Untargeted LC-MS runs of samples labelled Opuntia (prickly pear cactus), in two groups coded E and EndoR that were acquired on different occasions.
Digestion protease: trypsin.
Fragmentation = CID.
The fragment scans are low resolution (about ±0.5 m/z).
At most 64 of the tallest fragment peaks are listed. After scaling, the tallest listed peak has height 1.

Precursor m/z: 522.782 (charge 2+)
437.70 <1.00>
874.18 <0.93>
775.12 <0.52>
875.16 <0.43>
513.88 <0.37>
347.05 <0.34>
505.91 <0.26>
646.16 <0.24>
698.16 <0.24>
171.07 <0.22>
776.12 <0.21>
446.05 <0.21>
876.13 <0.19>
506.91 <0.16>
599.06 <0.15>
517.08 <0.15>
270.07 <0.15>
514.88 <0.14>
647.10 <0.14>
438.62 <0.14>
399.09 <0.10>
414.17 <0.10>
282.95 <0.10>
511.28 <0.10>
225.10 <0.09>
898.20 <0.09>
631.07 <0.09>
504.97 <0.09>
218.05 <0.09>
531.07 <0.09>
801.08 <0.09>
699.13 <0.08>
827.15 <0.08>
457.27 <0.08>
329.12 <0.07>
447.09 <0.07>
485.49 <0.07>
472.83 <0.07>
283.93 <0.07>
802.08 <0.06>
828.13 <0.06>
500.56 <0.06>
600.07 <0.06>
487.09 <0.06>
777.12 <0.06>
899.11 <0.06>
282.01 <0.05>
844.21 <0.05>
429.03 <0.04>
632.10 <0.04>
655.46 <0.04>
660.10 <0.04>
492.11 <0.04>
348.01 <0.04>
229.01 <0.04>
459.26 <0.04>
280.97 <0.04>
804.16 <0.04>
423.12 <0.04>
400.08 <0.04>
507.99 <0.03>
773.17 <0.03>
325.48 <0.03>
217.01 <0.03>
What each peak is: y2 = 218.05, y3 = 347.05, y4 = 446.05, y5 = 517.08, y6 = 646.16, y7 = 775.12, y8 = 874.18, y8++ = 437.70, y9++ = 487.09, b2 = 171.07, b3 = 270.07, b4 = 399.09, b6 = 599.06, b7 = 698.16, b8 = 827.15, b9 = 898.20, y3-H2O = 329.12, p-H2O++ = 513.88, b4 iso1 = 400.08, y4 iso1 = 447.09, b6 iso1 = 600.07, b7 iso1 = 699.13, y7 iso1 = 776.12, y8 iso1 = 875.16, b9 iso1 = 899.11
Best candidate: AVVEEAVEAK
Conf.: secure
Competing matches: n/a
Molecular formula: C45H77N11O17
Monoisotopic mass: 1043.5499 Da
Share of listed intensity explained: 67%
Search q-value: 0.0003
Measured neutral mass: 1043.549 Da